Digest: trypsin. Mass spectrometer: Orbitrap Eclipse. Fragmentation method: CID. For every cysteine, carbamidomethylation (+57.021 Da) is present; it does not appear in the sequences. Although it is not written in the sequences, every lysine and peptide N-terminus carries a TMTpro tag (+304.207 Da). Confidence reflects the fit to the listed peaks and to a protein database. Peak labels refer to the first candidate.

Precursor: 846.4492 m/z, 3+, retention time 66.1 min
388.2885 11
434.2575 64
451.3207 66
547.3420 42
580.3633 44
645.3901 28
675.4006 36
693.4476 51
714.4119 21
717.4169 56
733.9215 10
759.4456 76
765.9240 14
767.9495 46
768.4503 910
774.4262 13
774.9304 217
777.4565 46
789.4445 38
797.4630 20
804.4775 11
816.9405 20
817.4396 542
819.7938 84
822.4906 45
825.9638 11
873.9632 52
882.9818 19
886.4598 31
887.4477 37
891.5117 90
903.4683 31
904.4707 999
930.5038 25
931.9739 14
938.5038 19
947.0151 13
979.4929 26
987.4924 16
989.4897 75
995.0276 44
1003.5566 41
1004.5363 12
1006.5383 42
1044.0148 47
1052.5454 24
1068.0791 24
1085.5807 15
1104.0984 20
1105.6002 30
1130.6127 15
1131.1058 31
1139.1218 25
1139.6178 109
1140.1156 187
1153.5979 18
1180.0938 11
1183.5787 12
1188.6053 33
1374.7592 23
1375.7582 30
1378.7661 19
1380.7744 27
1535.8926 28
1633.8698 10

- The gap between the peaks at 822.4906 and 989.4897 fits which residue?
  Observed 166.9991, residue mass 166.9984, matched to serine (S) with phosphorylation.

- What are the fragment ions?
  451.3207 -> y1; 580.3633 -> y2; 693.4476 -> y3; 822.4906 -> y4; 989.4897 -> y5; 1633.8698 -> y8; 817.4396 -> y8^2; 931.9739 -> y10^2; 1052.5454 -> y12^2; 434.2575 -> b1; 547.3420 -> b2; 675.4006 -> b3; 789.4445 -> b4; 904.4707 -> b5; 717.4169 -> b7^2; 774.9304 -> b8^2; 979.4929 -> b11^2; 1044.0148 -> b12^2; 804.4775 -> y4-H2O; 891.5117 -> y5-H3PO4; 1006.5383 -> y6-H3PO4; 1535.8926 -> y8-H3PO4; 768.4503 -> y8-H3PO4^2; 825.9638 -> y9-H3PO4^2; 882.9818 -> y10-H3PO4^2; 947.0151 -> y11-H3PO4^2; 987.4924 -> y11-NH3^2; 1003.5566 -> y12-H3PO4^2; 886.4598 -> b5-H2O; 887.4477 -> b5-NH3; 765.9240 -> b8-H2O^2; 873.9632 -> b10-H3PO4^2; 930.5038 -> b11-H3PO4^2; 995.0276 -> b12-H3PO4^2; 645.3901 -> int(DPK)

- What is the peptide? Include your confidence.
    EIQNDPKDS[+79.9663]ELEK (prob. 99%)

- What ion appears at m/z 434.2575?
  Assignment for m/z 434.2575: b1, i.e. the first residue (E), charge 1+.

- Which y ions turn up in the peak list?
  y1, y2, y3, y4, y5, y8, y10 and y12.

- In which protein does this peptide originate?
  Bromodomain protein, putative (PF3D7_1234100, Q8I581), residues 2445 to 2457.